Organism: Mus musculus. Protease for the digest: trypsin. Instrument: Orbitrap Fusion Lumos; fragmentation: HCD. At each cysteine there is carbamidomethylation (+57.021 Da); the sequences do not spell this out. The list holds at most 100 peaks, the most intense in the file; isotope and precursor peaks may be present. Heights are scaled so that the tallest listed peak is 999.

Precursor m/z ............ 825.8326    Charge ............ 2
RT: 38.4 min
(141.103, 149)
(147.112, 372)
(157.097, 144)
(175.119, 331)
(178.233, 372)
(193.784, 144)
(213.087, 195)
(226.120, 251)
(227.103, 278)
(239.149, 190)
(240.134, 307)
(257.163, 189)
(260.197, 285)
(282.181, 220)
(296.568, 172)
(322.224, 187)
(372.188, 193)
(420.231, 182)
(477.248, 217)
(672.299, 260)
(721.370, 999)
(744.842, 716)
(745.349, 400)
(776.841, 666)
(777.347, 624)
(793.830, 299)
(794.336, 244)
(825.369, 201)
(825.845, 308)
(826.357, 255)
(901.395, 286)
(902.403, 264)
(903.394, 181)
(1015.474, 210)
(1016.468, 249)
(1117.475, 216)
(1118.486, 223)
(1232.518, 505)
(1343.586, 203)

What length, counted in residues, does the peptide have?
Its length is 13 residues.

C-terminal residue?
Lysine (K).

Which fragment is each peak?
mz,ion
147.112,y1
260.197,y2
420.231,y3
477.248,y4
721.370,y6
257.163,b2
372.188,b3
239.149,b2-H2O
240.134,b2-NH3
776.841,precursor-H3PO4++
793.830,precursor-CH4SO++
777.347,precursor-H3PO4++ isotope
794.336,precursor-CH4SO++ isotope

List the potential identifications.
  KQDS[Phospho]DEM[Oxidation]PFGCIK (99%)

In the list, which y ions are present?
y1, y2, y3, y4 and y6.

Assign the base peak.
The peak at m/z 721.370 is the ion y6, which here means the last 6 residues (PFGCIK), charge 1+.

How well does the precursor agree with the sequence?
+2.4 ppm, based on a calculated m/z of 825.8306.

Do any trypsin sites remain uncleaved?
The sequence shows 1: after K1.